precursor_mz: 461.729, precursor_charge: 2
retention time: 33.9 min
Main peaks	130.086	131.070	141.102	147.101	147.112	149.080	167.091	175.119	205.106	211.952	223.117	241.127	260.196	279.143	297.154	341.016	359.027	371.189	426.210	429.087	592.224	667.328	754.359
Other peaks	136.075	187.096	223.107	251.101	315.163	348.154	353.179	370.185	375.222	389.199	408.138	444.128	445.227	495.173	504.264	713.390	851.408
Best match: APSYEDLK
Probability correct: 99%
Modified residues: none
Chemical formula: C41H63N9O15
Calculated monoisotopic mass: 921.4444 Da
Explained intensity: 36%
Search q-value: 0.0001
Source protein: Zinc finger protein 462 (Znf462, B1AWL2)
Residues the ladder does not order: none
Identified fragments: 130.086 y1-NH3, 136.075 imm Y, 141.102 a2, 147.112 y1, 260.196 y2, 348.154 int(PSY), 375.222 y3, 408.138 int(YED), 426.210 y7^2+, 495.173 int(SYED), 504.264 y4, 592.224 int(PSYED), 667.328 y5, 754.359 y6, 851.408 y7

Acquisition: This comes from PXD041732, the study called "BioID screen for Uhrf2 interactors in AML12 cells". The specimen is from Mus musculus. Proteolysis was carried out with trypsin. Measured on Q Exactive HF.